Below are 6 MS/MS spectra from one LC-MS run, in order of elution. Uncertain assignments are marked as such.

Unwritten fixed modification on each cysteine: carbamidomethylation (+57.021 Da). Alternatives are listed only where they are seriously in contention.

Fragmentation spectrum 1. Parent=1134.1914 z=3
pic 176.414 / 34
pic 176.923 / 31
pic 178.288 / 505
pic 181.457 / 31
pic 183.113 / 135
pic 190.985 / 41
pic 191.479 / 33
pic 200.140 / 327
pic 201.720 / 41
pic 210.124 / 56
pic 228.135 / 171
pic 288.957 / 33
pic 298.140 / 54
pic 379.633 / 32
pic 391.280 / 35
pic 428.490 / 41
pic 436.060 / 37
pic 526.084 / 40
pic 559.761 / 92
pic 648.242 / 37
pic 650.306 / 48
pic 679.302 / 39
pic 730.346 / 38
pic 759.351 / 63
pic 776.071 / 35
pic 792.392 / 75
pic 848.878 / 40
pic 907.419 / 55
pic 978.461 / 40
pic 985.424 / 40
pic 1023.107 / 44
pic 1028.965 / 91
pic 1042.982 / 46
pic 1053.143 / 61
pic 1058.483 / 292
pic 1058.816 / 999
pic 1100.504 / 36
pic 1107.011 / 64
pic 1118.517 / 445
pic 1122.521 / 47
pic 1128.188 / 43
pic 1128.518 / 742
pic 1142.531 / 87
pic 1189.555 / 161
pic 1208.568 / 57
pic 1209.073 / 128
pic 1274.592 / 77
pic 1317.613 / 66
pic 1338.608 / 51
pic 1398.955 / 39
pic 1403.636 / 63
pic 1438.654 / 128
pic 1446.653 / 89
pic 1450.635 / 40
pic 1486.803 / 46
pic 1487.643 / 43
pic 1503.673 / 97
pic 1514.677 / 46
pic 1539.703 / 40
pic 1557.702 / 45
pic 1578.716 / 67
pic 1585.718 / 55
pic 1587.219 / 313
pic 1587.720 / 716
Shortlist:
* QVPAEAEEMGGEKVEEVAAEQAPNDEKEMGAK [strong]
Modified residues: none
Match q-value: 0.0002
Taxon: Escherichia coli
Fragment annotation:
200.140,a2
210.124,b2-H2O
228.135,b2
298.140,int PAE
559.761,y10 2+
650.306,y12-H2O 2+
759.351,y14 2+
792.392,y7
848.878,b16-NH3 2+
907.419,y8
985.424,b9
1058.483,y30 3+
1058.816,y30 3+ isotope
1100.504,y10-H2O
1118.517,y10
1128.188,precursor-H2O 3+
1128.518,precursor-NH3 3+
1189.555,y11
1208.568,y23 2+
1209.073,y23 2+ isotope
1317.613,y12
1338.608,y25 2+
1438.654,y27 2+
1446.653,y13
1578.716,y30-NH3 2+
1587.219,y30 2+
1587.720,y30 2+ isotope

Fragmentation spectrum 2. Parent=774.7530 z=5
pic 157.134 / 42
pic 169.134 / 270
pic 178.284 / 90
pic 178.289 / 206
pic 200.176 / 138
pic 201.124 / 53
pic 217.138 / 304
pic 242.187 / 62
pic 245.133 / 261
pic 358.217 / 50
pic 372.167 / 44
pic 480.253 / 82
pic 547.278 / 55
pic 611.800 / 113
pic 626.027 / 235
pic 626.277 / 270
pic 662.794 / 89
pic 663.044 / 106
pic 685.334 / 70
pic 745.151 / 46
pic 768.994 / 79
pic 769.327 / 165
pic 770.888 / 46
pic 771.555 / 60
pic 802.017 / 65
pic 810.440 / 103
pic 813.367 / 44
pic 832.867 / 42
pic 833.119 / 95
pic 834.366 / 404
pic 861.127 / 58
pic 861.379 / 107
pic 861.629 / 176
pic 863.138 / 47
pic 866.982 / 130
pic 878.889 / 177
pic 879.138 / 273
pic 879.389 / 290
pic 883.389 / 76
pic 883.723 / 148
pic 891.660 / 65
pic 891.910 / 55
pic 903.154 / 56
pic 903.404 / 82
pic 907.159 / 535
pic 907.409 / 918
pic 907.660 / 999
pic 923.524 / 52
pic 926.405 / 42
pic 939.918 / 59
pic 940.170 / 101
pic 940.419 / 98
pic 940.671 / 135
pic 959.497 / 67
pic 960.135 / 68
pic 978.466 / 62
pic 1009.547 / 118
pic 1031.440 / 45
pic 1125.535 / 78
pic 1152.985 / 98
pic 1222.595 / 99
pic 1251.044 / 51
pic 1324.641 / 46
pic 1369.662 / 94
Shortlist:
* LMLANGQHEVEFPVDQCM[Oxidation]NFHADNLSLHENGMR [moderate]
* LMLANGQHEVEFPVDQCMNFHADNLSLHENGM[Oxidation]R [very weak]
The fragments leave the site open.
Taxon: Escherichia coli
Fragment annotation (best match):
217.138,a2
245.133,b2
358.217,b3
372.167,y6 2+
547.278,b10 2+
611.800,b11 2+
685.334,b12 2+
768.994,y19 3+
769.327,y19 3+ isotope
802.017,y20 3+
834.366,y21 3+
883.389,y22 3+
883.723,y22 3+ isotope
926.405,y23 3+
1031.440,y17 2+
1152.985,y19 2+
1222.595,b11
1251.044,y21 2+
1369.662,b12

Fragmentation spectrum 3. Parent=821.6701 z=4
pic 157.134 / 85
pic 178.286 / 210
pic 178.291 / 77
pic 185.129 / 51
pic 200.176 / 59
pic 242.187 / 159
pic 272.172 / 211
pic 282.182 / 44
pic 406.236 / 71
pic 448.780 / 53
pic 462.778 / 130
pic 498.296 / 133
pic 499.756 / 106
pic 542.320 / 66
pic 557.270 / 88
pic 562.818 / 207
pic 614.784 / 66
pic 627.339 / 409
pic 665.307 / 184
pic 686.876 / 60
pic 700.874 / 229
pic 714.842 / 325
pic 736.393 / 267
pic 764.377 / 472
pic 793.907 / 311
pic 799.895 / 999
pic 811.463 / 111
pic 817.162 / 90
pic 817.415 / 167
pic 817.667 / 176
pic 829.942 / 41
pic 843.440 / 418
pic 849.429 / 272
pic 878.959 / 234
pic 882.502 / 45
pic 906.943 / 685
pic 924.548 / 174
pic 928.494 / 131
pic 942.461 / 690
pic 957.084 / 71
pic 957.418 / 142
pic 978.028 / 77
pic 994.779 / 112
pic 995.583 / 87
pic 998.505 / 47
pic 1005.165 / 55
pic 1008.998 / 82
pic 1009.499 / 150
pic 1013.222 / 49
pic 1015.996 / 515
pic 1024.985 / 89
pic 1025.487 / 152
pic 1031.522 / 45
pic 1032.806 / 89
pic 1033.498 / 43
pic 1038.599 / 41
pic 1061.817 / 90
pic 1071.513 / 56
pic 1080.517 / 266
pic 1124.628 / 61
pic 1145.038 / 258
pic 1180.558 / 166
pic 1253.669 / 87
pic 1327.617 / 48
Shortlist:
* GKRPLMGAIAEEFADVAVVTDDNPRTEEPR [very strong]
Modified residues: none
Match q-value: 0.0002
Taxon: Escherichia coli
Fragment annotation:
157.134,int AI-CO
185.129,int AI
272.172,y2
406.236,b8 2+
462.778,b9 2+
498.296,b10 2+
499.756,y8 2+
557.270,y9 2+
562.818,b11 2+
614.784,y10 2+
627.339,b12 2+
665.307,y11 2+
700.874,b13 2+
714.842,y12 2+
736.393,b14 2+
764.377,y13 2+
793.907,b15 2+
799.895,y14 2+
811.463,b8
817.162,precursor-H2O 4+
817.415,precursor-NH3 4+
817.667,precursor-NH3 4+ isotope
843.440,b16 2+
849.429,y15 2+
878.959,b17 2+
906.943,y16 2+
924.548,b9
928.494,b18 2+
942.461,y17 2+
978.028,b19 2+
995.583,b10
998.505,y8
1015.996,y18 2+
1071.513,y19-H2O 2+
1080.517,y19 2+
1124.628,b11
1145.038,y20 2+
1180.558,y21 2+
1253.669,b12

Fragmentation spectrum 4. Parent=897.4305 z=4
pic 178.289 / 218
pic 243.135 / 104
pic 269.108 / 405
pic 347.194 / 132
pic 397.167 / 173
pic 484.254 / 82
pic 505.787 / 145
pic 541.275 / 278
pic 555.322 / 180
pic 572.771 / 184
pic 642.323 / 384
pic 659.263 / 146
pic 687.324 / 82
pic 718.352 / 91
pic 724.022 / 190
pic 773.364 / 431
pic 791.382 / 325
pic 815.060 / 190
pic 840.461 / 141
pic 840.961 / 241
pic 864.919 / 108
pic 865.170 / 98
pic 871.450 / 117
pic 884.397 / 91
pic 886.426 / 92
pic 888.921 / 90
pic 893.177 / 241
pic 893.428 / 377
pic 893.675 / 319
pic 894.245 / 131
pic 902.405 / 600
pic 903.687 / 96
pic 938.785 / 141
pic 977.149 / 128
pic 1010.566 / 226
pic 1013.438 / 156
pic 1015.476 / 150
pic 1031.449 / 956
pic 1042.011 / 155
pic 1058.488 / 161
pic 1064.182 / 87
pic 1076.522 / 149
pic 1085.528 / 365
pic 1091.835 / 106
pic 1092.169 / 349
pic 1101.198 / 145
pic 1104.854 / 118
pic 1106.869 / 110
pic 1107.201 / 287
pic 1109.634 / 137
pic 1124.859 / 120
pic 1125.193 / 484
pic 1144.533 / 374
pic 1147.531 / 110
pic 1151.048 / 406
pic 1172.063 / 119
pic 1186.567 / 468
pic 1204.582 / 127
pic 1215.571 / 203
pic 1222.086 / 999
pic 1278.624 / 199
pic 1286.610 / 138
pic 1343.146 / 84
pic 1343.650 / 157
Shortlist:
* MHQFDKVEMVQIVRPEDSMAALEEMTGHAEK [very strong]
Modified residues: none
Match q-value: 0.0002
Taxon: Escherichia coli
Fragment annotation:
243.135,int LE
269.108,b2
347.194,y3
397.167,b3
484.254,y4
541.275,y5
572.771,y10 2+
642.323,y6
659.263,b5
687.324,b11 2+
724.022,b18 3+
773.364,y7
791.382,b20 3+
815.060,b21 3+
871.450,b14 2+
884.397,y8-H2O
886.426,b7
893.177,precursor-NH3 4+
893.428,precursor-NH3 4+ isotope
893.675,precursor-NH3 4+ 2nd isotope
902.405,y8
938.785,b24 3+
1013.438,y9-H2O
1015.476,b8
1031.449,y9
1042.011,b17 2+
1064.182,y28 3+
1076.522,b18-H2O 2+
1085.528,b18 2+
1106.869,y29 3+
1107.201,y29 3+ isotope
1144.533,y10
1147.531,b30 3+
1151.048,b19 2+
1186.567,b20 2+
1215.571,y11
1222.086,b21 2+
1278.624,b22 2+
1286.610,y12
1343.146,b23 2+
1343.650,b23 2+ isotope

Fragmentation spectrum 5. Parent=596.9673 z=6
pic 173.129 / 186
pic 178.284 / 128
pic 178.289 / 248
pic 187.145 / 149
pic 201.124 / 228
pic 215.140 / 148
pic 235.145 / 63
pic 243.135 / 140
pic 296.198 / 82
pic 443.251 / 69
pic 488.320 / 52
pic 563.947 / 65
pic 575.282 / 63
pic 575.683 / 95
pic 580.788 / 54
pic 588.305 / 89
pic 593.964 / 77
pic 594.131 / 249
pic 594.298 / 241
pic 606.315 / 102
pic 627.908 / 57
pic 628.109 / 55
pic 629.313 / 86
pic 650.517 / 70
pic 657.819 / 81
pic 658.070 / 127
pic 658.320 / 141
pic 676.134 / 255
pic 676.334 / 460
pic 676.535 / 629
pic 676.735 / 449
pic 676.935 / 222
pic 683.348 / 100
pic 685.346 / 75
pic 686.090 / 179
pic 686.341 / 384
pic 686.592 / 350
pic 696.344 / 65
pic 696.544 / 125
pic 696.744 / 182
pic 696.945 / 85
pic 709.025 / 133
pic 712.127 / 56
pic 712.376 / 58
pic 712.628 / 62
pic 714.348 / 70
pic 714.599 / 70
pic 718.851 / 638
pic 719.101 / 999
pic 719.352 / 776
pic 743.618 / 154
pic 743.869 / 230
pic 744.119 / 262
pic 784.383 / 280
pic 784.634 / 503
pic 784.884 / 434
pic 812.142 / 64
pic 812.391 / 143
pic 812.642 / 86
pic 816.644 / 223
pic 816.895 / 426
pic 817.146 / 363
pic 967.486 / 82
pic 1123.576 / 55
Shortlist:
* VTIEYVMLDHVNDGTEHAHQLAELLKDTPCK [weak]
Fragment annotation:
173.129,a2
201.124,b2
296.198,b3-H2O
443.251,b4
588.305,b5-H2O
593.964,precursor-H2O 6+
594.131,precursor-NH3 6+
594.298,precursor-NH3 6+ isotope
606.315,b5
683.348,y18 3+
784.884,b14-H2O 2+

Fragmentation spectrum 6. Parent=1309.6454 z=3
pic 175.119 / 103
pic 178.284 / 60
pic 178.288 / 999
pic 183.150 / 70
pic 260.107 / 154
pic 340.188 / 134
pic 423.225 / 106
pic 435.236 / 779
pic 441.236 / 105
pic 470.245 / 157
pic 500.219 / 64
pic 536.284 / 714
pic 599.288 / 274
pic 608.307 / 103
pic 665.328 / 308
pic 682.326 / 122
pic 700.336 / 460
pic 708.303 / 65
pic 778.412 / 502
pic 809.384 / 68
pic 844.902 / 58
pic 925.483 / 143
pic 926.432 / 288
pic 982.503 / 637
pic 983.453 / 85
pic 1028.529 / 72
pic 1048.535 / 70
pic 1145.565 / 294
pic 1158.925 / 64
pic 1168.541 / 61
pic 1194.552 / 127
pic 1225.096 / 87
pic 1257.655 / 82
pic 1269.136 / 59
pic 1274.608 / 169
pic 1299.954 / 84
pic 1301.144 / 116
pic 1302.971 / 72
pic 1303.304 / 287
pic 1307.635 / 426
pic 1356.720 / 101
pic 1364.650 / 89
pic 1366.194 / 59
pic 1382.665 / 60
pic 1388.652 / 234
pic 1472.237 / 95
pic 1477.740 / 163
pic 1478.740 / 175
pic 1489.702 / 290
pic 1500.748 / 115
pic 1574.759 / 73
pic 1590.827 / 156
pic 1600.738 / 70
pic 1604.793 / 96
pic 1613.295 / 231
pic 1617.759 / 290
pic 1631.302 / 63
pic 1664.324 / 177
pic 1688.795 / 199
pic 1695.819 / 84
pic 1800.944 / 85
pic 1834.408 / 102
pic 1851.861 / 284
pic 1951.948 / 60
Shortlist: unassigned

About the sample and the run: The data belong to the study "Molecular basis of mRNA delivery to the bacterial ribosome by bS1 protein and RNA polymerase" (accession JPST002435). The sample originates from Escherichia coli. Whole-cell cross-linking of E. coli, RpoB pull-down, digestion, peptide size-exclusion chromatography fractionation; LC-MS/MS on Orbitrap Fusion Lumos. Sample conditions: fraction: peptide SEC fraction 6. Cleaved with trypsin. Peptides were fragmented with HCD and the spectra were recorded on Orbitrap Fusion Lumos.